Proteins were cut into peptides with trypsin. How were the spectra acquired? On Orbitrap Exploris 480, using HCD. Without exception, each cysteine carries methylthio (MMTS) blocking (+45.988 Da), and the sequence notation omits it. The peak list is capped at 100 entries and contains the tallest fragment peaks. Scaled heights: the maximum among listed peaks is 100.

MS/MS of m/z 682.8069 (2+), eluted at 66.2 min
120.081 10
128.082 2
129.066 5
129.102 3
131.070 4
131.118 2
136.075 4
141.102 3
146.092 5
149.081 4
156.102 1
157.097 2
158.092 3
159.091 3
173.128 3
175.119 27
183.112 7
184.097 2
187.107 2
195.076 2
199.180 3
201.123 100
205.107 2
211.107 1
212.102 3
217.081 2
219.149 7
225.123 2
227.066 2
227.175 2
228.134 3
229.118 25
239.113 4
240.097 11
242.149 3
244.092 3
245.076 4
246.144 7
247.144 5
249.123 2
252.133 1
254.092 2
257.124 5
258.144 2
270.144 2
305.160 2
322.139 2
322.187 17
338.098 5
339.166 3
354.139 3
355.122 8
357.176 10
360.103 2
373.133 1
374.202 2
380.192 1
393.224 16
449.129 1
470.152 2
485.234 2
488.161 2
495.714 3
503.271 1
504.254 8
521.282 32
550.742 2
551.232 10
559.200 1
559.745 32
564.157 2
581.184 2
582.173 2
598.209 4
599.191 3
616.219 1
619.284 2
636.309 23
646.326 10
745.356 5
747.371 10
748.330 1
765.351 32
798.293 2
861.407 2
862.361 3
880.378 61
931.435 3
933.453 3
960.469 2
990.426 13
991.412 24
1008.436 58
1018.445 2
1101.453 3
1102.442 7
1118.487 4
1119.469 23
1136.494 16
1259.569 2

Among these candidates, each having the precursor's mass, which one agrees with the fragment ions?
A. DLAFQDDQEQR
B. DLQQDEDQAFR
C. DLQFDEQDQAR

The answer is DLQQDEDQAFR, option B.

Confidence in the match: 99%
Identified fragments: 175.119 is y1, 322.187 is y2, 393.224 is y3, 521.282 is y4, 636.309 is y5, 765.351 is y6, 880.378 is y7, 1008.436 is y8, 1136.494 is y9, 229.118 is b2, 357.176 is b3, 485.234 is b4, 158.092 is y1-17, 305.160 is y2-17, 503.271 is y4-18, 504.254 is y4-17, 619.284 is y5-17, 748.330 is y6-17, 862.361 is y7-18, 990.426 is y8-18, 991.412 is y8-17, 495.714 is y8-18^2, 1118.487 is y9-18, 1119.469 is y9-17, 559.745 is y9-18^2, 211.107 is b2-18, 339.166 is b3-18, 201.123 is a2, 217.081 is int. DE-28, 227.066 is int. DE-18, 242.149 is int. LQ, 244.092 is int. QD, 245.076 is int. DE, 257.124 is int. QQ, 355.122 is int. QDE-18, 360.103 is int. DED, 373.133 is int. QDE, 488.161 is int. QDED, 120.081 is imm F